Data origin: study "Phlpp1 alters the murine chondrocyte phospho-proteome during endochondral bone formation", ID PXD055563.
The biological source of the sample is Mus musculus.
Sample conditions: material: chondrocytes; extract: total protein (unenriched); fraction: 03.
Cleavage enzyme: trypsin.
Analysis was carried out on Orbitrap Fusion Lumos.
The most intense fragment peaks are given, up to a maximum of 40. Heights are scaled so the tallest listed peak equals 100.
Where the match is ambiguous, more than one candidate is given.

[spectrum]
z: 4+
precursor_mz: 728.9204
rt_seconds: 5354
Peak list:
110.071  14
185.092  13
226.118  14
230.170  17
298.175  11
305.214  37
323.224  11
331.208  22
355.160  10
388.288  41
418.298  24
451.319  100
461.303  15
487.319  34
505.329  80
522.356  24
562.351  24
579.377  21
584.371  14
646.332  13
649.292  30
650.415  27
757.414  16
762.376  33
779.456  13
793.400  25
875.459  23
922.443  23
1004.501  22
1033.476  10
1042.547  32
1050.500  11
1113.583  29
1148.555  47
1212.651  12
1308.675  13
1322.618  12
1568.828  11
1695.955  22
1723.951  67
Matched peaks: 451.319 y1 +K(tmtpro), 579.377 y2 +Q, 650.415 y3 +A, 779.456 y4 +E, 649.292 b5, 762.376 b6 +I, 875.459 b7 +I, 1004.501 b8 +E, 646.332 b11++ +TSV, 1723.951 b12 +K(tmtpro), 562.351 y2-NH3, 1695.955 a12, 298.175 internal PSI, 305.214 whole tag
Rank 1: YDRVDIIETSVK(tmtpro)PSILEAQK(tmtpro)
Reliability: near certain
Chemical formula: C118[13C]14H220N28[15N]4O40
Theoretical neutral mass: 2911.6516 Da
Precursor mass error: +0.3 ppm
Explained intensity: 43%
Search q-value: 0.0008
Protein match: Elongator complex protein 1 (Elp1, Q7TT37)
Residues: 1100-1119
Order taken from the database: Y1-D5, T9-V11, P13-L16